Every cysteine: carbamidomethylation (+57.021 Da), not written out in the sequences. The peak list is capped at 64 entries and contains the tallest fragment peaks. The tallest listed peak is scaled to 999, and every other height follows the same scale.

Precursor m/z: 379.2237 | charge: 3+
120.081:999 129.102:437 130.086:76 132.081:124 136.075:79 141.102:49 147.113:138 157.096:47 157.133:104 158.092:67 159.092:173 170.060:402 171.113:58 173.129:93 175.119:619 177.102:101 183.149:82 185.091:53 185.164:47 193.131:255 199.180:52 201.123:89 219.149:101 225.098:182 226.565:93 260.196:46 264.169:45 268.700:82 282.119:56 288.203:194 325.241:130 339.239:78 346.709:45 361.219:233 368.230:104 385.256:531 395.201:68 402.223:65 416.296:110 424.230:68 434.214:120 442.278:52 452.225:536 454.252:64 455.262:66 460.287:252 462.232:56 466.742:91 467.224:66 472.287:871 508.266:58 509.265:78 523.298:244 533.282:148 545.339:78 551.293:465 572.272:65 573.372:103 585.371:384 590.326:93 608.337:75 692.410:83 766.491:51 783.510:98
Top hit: HSGLGVISPLR
Conf.: 0.99
Formula: C50H86N16O14 | Theoretical neutral mass: 1134.6509 Da | Mass error: -1.5 ppm | Bond coverage: 9 of 10 | Protein: Glycosyl transferase (Ferpe_1851, H9UEF8) | Residues: 702-712 | Species: Fervidobacterium pennivorans
Fragment assignments:
- internal GV-CO, 129.10
- internal GV, 157.10
- y1-NH3, 158.09
- internal GL, 171.11
- internal IS-CO, 173.13
- y1, 175.12
- internal SP, 185.09
- y3 2+, 193.13
- internal IS, 201.12
- b2, 225.10
- b3, 282.12
- y2, 288.20
- y3-NH3, 368.23
- y3, 385.26
- b4, 395.20
- a5, 424.23
- b5-H2O, 434.21
- b5, 452.23
- y4-NH3, 455.26
- y4, 472.29
- a6, 523.30
- b6-H2O, 533.28
- b6, 551.29
- y5, 585.37

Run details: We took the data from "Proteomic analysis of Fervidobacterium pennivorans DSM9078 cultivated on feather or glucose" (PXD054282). Species: Fervidobacterium pennivorans DSM 9078. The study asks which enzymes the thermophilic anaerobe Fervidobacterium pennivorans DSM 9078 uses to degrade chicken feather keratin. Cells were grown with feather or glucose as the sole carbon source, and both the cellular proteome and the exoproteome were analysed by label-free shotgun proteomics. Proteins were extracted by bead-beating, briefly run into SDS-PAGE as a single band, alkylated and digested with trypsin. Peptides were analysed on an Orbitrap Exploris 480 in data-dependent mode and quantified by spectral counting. Recorded for this sample: strain: DSM 9078; genome: CP003260. Digestion was done with trypsin. What were the spectra measured on? Orbitrap Exploris 480.